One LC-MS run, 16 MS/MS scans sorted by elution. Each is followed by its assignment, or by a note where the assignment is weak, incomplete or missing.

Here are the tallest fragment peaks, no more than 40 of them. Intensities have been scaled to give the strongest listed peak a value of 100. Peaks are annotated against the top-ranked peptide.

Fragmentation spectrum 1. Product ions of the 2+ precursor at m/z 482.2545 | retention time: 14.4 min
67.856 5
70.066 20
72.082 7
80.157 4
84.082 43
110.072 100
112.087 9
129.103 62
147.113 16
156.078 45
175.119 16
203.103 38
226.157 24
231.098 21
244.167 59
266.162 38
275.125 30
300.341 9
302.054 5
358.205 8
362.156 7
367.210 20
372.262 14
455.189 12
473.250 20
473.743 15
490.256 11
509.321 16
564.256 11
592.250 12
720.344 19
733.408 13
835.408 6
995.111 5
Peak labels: 70.07 -> P immonium, 84.08 -> K-NH3 immonium, 110.07 -> H immonium, 129.10 -> y1-H2O, 147.11 -> y1, 203.10 -> a2, 226.16 -> y2-H2O, 231.10 -> b2, 244.17 -> y2, 266.16 -> int HK, 275.13 -> int HH, 358.21 -> y6-H2O++, 362.16 -> int SHH, 367.21 -> y6++, 372.26 -> y3, 455.19 -> b4, 473.25 -> p-H2O++, 473.74 -> p-NH3++, 490.26 -> int SHHK, 509.32 -> y4, 564.26 -> a5, 592.25 -> b5, 720.34 -> b6, 733.41 -> y6
Plausible peptides:
* TESHHKPK - 99%
Mass error: +1.1 ppm
Observed mass: 962.494 Da

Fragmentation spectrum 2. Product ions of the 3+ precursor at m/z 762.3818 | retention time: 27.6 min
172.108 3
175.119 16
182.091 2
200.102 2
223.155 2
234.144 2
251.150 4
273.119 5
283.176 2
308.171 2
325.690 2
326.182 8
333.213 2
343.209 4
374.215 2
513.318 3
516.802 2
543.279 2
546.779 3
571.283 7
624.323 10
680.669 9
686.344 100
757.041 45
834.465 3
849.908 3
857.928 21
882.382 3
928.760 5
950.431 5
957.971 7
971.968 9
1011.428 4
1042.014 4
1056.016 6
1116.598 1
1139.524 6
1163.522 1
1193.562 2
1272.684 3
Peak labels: 172.11 -> y3++, 175.12 -> y1, 308.17 -> int HGI, 325.69 -> y6++, 326.18 -> y3-NH3, 343.21 -> y3, 374.22 -> y7++, 513.32 -> y5, 546.78 -> b10++, 571.28 -> b5, 686.34 -> y19+++, 834.47 -> y8, 857.93 -> y16++, 971.97 -> b18++, 1056.02 -> b20++
Plausible peptides:
* LDGERPGPNRNNMSPHGIPAR - 90%
Mass error: -0.3 ppm
Observed mass: 2284.124 Da

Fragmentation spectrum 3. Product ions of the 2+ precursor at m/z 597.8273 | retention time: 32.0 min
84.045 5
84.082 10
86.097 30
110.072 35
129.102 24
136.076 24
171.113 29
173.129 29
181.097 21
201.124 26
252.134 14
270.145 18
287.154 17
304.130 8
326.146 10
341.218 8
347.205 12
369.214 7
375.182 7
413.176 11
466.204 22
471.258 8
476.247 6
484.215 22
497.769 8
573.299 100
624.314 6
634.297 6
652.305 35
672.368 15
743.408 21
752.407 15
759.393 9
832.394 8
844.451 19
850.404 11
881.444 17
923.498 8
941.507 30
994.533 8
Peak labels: 84.05 -> E-H2O immonium, 84.08 -> K-NH3 immonium, 86.10 -> L/I immonium, 129.10 -> y1-H2O, 136.08 -> Y immonium, 173.13 -> a2, 201.12 -> b2, 497.77 -> y8++, 752.41 -> y6, 881.44 -> y7, 994.53 -> y8
Plausible peptides:
* SLLESAYQRK - 90%
Mass error: -0.3 ppm
Observed mass: 1193.640 Da
Another precursor seems to contribute: STHSAPAPTPTAVPEATR, charge 3, m/z 597.64; its peaks: 326.15 -> b3, 347.21 -> y3, 413.18 -> b4, 476.25 -> y4, 484.22 -> b5, 573.30 -> y5, 652.31 -> b7, 672.37 -> y6, 743.41 -> y7, 844.45 -> y8, 850.40 -> b9, 941.51 -> y9

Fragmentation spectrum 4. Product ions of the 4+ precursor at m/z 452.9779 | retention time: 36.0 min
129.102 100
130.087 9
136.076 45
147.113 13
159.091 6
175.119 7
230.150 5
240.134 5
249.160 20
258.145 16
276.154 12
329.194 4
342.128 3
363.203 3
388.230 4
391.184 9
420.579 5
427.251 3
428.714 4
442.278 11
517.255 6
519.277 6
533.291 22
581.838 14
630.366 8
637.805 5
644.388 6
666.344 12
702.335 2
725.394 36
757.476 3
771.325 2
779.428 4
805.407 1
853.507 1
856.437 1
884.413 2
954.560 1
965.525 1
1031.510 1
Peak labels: 129.10 -> y1-H2O, 130.09 -> y1-NH3, 147.11 -> y1, 159.09 -> W immonium, 258.15 -> y2-H2O, 276.15 -> y2, 342.13 -> int PED, 391.18 -> y3, 517.26 -> y12+++, 519.28 -> y4, 666.34 -> y5, 771.33 -> int PEDKDW, 779.43 -> y6
Plausible peptides:
* MKPEDKDWLFKDEK - 99%
Mass error: +0.6 ppm
Observed mass: 1807.882 Da

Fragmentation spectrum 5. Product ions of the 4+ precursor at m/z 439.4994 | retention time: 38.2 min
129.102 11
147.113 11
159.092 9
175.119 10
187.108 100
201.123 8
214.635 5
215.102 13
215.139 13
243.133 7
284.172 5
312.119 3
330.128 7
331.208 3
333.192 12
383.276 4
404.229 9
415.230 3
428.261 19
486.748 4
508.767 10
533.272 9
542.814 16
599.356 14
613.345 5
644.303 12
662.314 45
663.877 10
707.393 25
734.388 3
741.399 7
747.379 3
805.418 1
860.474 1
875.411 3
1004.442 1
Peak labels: 175.12 -> y1, 215.14 -> a2, 243.13 -> b2, 542.81 -> y9++, 599.36 -> y10++, 663.88 -> y11++, 707.39 -> y12++
Plausible peptides:
* LEVSELATVKRPQER - 90%
Mass error: -0.1 ppm
Observed mass: 1753.968 Da

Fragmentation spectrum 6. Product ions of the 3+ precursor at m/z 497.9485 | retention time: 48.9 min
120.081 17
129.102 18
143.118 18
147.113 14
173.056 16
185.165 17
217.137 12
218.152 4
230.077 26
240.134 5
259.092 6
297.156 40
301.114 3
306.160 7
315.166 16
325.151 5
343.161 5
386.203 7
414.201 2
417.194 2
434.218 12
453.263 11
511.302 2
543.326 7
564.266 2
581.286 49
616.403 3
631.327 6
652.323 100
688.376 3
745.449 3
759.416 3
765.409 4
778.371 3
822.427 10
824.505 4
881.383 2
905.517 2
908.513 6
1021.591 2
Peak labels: 129.10 -> y1-H2O, 147.11 -> y1, 185.17 -> a2, 511.30 -> y8++, 616.40 -> y5, 688.38 -> y11-NH3++, 745.45 -> y6, 908.51 -> y7, 1021.59 -> y8
Plausible peptides:
* VIEEIYEKEIVK - 90%
Mass error: +0.3 ppm
Observed mass: 1490.824 Da
Another precursor seems to contribute: GDGLAFQMR, charge 2, m/z 497.74; its peaks: 173.06 -> b2, 230.08 -> b3, 306.16 -> y2, 343.16 -> b4, 414.20 -> b5, 434.22 -> y3, 581.29 -> y4, 652.32 -> y5, 765.41 -> y6, 822.43 -> y7

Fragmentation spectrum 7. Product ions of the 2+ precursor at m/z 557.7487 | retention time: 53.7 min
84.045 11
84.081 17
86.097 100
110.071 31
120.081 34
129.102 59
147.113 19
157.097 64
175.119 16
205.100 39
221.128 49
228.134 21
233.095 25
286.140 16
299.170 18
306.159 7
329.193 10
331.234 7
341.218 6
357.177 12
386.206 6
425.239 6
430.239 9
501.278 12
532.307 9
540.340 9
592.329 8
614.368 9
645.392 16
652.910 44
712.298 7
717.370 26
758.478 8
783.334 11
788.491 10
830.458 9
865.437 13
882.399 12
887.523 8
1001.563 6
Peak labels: 84.08 -> K-NH3 immonium, 120.08 -> F immonium, 129.10 -> y1-H2O, 147.11 -> y1, 205.10 -> a2, 233.10 -> b2, 712.30 -> y6, 783.33 -> y7, 882.40 -> y8
Plausible peptides:
* TMVAFDMDGK - 90%
Mass error: -0.6 ppm
Observed mass: 1113.483 Da
Another precursor seems to contribute: INEILSNALK, charge 2, m/z 557.83; its peaks: 228.13 -> b2, 331.23 -> y3, 357.18 -> b3, 532.31 -> y5, 645.39 -> y6, 758.48 -> y7, 887.52 -> y8, 1001.56 -> y9

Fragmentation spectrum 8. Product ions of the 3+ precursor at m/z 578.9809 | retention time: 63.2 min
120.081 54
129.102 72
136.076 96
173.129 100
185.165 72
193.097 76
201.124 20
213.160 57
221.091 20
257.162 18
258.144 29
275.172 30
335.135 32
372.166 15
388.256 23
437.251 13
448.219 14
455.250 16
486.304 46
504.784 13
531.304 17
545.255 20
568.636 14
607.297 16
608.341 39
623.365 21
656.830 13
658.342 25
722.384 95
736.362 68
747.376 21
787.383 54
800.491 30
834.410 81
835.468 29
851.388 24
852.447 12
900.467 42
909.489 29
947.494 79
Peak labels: 129.10 -> y1-H2O, 136.08 -> Y immonium, 257.16 -> y2-H2O, 258.14 -> y2-NH3, 275.17 -> y2, 335.14 -> int NGY, 388.26 -> y3, 448.22 -> int INGY, 545.26 -> b5, 608.34 -> y5, 658.34 -> b6, 722.38 -> y6, 787.38 -> b7, 835.47 -> y7, 900.47 -> b8
Plausible peptides:
* SKEEALELINGYIQK - 99%
Mass error: +0.5 ppm
Observed mass: 1733.921 Da

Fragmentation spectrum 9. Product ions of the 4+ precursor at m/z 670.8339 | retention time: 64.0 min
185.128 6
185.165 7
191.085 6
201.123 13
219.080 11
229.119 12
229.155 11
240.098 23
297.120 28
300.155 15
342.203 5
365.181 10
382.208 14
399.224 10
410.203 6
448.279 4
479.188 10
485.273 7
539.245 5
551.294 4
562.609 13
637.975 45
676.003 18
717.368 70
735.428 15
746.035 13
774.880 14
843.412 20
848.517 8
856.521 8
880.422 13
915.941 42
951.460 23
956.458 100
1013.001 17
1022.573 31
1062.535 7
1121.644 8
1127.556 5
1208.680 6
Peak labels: 201.12 -> int EV-CO, 229.12 -> int EV, 240.10 -> b2-H2O, 297.12 -> b3-H2O, 300.16 -> int GLE, 342.20 -> int LEV, 399.22 -> int GLEV, 410.20 -> b4-H2O, 479.19 -> int PEHD, 539.25 -> b5-H2O, 551.29 -> y4, 562.61 -> y13+++, 637.98 -> y15+++, 717.37 -> y11++, 774.88 -> y12++, 843.41 -> y13++, 956.46 -> y15++, 1013.00 -> y16++, 1062.54 -> y17++
Plausible peptides:
* EQGLEVLPEHDPIRDQSWYVNR - 90%
Mass error: +0.9 ppm
Observed mass: 2679.306 Da
Another precursor seems to contribute: MSVSSLSSITSLK, charge 2, m/z 670.36; its peaks: 219.08 -> b2, 448.28 -> y4, 735.43 -> y7, 1022.57 -> y10, 1121.64 -> y11, 1208.68 -> y12

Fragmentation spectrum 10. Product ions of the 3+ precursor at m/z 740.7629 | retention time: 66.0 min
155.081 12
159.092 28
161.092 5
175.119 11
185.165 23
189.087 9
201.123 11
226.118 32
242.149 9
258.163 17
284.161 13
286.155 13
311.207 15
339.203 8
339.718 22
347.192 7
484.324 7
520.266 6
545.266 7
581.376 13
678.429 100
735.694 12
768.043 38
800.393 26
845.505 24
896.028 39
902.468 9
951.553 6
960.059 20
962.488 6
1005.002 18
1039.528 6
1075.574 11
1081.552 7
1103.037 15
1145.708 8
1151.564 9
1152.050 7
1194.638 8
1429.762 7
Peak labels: 155.08 -> int PG, 161.09 -> a2, 175.12 -> y1, 189.09 -> b2, 201.12 -> int SL, 242.15 -> int LQ, 284.16 -> b3-H2O, 339.72 -> y6++, 484.32 -> y4, 581.38 -> y5, 678.43 -> y6, 845.51 -> y16++, 896.03 -> y17++, 960.06 -> y18++, 962.49 -> b9, 1075.57 -> b10, 1145.71 -> y11, 1429.76 -> b14
Plausible peptides:
* TSLQTSSTRIPGSIIPPPLVR - 99%
Mass error: +1.4 ppm
Observed mass: 2219.267 Da

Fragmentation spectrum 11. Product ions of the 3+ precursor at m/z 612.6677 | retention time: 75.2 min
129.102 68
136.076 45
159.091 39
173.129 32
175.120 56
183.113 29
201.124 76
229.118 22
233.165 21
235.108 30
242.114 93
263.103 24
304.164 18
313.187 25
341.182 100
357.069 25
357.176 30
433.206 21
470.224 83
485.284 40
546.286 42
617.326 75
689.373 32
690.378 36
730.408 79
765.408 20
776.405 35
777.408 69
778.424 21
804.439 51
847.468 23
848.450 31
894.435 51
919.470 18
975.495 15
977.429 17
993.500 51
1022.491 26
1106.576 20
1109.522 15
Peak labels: 175.12 -> y1, 201.12 -> a2, 229.12 -> b2, 304.16 -> y2, 433.21 -> y3, 546.29 -> y4, 617.33 -> y5, 730.41 -> y6, 804.44 -> y14++, 894.44 -> b8, 975.50 -> b9-H2O, 993.50 -> b9, 1106.58 -> b10
Plausible peptides:
* EVPRAPEDVILALEER - 99%
Mass error: +1.3 ppm
Observed mass: 1834.981 Da

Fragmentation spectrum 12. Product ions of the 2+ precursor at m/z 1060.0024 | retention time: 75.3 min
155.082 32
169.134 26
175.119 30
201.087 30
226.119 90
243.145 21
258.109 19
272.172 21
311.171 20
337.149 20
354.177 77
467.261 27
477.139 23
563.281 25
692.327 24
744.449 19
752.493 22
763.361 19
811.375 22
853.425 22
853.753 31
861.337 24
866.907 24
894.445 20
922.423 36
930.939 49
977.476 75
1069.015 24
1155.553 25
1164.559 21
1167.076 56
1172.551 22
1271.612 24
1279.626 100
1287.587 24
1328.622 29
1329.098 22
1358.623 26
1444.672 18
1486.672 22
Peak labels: 175.12 -> y1, 563.28 -> y4-NH3, 894.45 -> y6, 1172.55 -> y8, 1287.59 -> y9, 1358.62 -> y10, 1486.67 -> y11
Plausible peptides:
* KVEFEQADFMWQYELR - 90%
Mass error: +1.0 ppm
Observed mass: 2117.990 Da

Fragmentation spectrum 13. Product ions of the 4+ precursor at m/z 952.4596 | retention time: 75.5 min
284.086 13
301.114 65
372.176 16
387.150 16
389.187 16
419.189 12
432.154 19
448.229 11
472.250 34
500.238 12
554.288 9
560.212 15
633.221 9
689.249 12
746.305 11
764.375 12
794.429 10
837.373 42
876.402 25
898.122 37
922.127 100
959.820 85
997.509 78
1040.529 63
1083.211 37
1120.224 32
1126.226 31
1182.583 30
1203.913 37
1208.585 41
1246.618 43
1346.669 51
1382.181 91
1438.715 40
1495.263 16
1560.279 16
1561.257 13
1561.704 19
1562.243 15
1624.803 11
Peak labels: 284.09 -> b3-NH3, 301.11 -> b3, 372.18 -> int EEL, 387.15 -> int QEE, 432.15 -> b4, 554.29 -> y10++, 560.21 -> b5, 689.25 -> b6, 876.40 -> y16++, 898.12 -> y24+++, 1083.21 -> y29+++, 1246.62 -> y22++, 1346.67 -> y24++, 1382.18 -> y25++, 1438.72 -> y26++, 1495.26 -> y27++
Plausible peptides:
* NADMQEELIASLEEQLKLNGEQSEEHSASAPRPR - 90%
Mass error: -2.2 ppm
Observed mass: 3805.809 Da

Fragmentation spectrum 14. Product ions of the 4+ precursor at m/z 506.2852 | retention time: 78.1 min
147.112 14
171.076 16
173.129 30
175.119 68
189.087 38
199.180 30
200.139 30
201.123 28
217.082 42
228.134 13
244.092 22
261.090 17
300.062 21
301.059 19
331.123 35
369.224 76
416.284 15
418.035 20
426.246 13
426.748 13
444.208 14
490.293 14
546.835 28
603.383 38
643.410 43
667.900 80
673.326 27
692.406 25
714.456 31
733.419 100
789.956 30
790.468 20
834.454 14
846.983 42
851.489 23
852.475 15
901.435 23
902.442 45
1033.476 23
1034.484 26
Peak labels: 173.13 -> a2, 175.12 -> y1, 189.09 -> int SE-CO, 200.14 -> int NL-CO, 201.12 -> b2, 217.08 -> int SE, 228.13 -> int NL, 244.09 -> int EN, 261.09 -> int ME, 331.12 -> int SEN, 426.25 -> y6++, 426.75 -> y6++ isotope, 444.21 -> b4, 490.29 -> y7++, 546.84 -> y8++, 603.38 -> y9++, 667.90 -> y10++, 733.42 -> y11++, 789.96 -> y12++, 834.45 -> y6-NH3, 846.98 -> y13++, 851.49 -> y6
Plausible peptides:
* ISENLMEIIKPYFLRR - 99%
Mass error: -0.7 ppm
Observed mass: 2021.112 Da

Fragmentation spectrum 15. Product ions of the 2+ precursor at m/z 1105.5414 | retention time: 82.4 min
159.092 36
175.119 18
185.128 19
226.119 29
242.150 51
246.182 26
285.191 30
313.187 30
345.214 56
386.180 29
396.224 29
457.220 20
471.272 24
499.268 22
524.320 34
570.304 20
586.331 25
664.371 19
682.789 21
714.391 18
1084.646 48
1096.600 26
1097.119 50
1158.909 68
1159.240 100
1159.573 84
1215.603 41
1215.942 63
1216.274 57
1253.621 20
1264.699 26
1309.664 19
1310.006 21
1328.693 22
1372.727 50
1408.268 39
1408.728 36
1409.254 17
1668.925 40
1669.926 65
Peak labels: 246.18 -> y2, 386.18 -> b3, 682.79 -> b13++
Plausible peptides:
* NRDGGTFISDADDVVSAMIVK - 60%
* FEGPIGQGGGGGFRFEGSPSLR via the M+1 peak - 5%
* anything else - 35%
More than one sequence is compatible with the scan.
Observed mass: 2209.068 Da
Another precursor seems to contribute: LAGAWASEAYTPQGLKPVSTEAPPIIFATPTK, charge 3, m/z 1104.92; its peaks: 185.13 -> b2, 242.15 -> b3, 313.19 -> b4, 345.21 -> y3, 499.27 -> b5, 570.30 -> b6, 664.37 -> y6, 1084.65 -> y10, 1668.93 -> y16

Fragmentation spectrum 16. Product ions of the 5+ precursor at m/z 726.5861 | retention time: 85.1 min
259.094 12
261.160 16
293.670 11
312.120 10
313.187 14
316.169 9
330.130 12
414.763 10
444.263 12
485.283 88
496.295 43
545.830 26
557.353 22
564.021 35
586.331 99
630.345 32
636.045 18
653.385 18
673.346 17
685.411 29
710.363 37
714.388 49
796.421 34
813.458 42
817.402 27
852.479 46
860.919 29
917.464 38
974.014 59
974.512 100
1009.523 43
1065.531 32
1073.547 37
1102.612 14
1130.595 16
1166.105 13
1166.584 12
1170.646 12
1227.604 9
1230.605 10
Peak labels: 312.12 -> int EEA-H2O, 313.19 -> int AIQ, 316.17 -> int MAL, 330.13 -> int EEA, 444.26 -> b4, 557.35 -> b5, 673.35 -> y17+++, 685.41 -> b6, 860.92 -> y14++, 917.46 -> y15++, 974.01 -> y16++, 974.51 -> y16++ isotope, 1009.52 -> y17++, 1073.55 -> y18++, 1170.65 -> b11, 1227.60 -> y10
Plausible peptides:
* KMALIQLGSVEEAIQALIELHNHDLGENHHLR - 90%
Mass error: -0.1 ppm
Observed mass: 3627.894 Da

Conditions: Source organism: Mus musculus. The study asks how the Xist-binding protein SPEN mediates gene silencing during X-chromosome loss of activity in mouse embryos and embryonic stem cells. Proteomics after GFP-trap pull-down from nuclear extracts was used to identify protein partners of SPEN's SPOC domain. Recorded for this sample: material: nuclear extract; extract: GFP-trap immunoprecipitate. Protease for the digest: trypsin. How were the spectra acquired? On Q Exactive HF-X, using HCD.